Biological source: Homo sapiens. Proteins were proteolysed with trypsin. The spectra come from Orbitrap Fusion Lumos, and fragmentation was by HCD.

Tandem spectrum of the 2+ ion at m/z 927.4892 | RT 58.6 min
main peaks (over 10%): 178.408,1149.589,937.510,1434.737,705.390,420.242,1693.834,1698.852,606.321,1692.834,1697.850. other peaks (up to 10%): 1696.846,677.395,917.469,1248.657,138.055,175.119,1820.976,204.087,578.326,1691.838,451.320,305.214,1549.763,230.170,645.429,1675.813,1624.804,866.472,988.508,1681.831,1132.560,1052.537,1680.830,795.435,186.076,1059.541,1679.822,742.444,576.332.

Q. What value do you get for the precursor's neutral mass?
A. 1852.964 Da = 2 × (m/z − 1.00728).

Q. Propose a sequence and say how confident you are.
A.
  [+304.2071]-DWVPDAAGTSLYVR, 99%

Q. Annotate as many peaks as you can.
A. 175.12 is y1; 795.44 is y7; 866.47 is y8; 937.51 is y9; 1052.54 is y10; 1149.59 is y11; 1248.66 is y12; 1434.74 is y13; 420.24 is b1; 606.32 is b2; 705.39 is b3; 917.47 is b5; 988.51 is b6; 1059.54 is b7; 1132.56 is y11-NH3; 578.33 is a2; 677.40 is a3; 305.21 is tag ion

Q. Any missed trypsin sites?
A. No.